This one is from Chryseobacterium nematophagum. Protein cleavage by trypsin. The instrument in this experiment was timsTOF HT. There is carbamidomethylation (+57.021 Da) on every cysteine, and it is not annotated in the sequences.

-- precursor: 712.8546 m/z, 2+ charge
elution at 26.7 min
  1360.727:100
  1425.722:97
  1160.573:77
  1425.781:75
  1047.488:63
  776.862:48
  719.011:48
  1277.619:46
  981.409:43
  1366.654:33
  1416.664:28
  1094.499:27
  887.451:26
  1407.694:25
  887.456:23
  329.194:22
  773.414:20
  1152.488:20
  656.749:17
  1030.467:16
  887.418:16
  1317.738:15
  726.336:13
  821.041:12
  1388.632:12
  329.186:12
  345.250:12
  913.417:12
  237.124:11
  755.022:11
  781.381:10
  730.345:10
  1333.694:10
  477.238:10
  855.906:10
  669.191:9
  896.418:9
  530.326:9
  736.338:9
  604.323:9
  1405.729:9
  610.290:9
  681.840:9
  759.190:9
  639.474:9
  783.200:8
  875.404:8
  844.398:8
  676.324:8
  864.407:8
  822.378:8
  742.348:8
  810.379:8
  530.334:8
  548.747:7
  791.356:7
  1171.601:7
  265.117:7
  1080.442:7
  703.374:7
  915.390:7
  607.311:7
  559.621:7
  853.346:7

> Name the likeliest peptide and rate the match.
TYLCNNENAVVK
Certainty: 99%

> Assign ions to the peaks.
[(237.12, "a2"), (265.12, "b2"), (345.25, "y3"), (530.33, "y5"), (773.41, "y7"), (887.46, "y8"), (1030.47, "y9-NH3"), (1047.49, "y9"), (1080.44, "b9"), (1160.57, "y10")]

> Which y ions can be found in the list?
y3, y5, y7, y8, y9 and y10.

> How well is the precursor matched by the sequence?
Calculation gives m/z 712.8456, hence an error of +12.7 ppm.

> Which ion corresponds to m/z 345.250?
At m/z 345.250: y3, corresponding to the last 3 residues (VVK), charge 1+.

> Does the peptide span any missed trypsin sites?
Missed cleavages: none.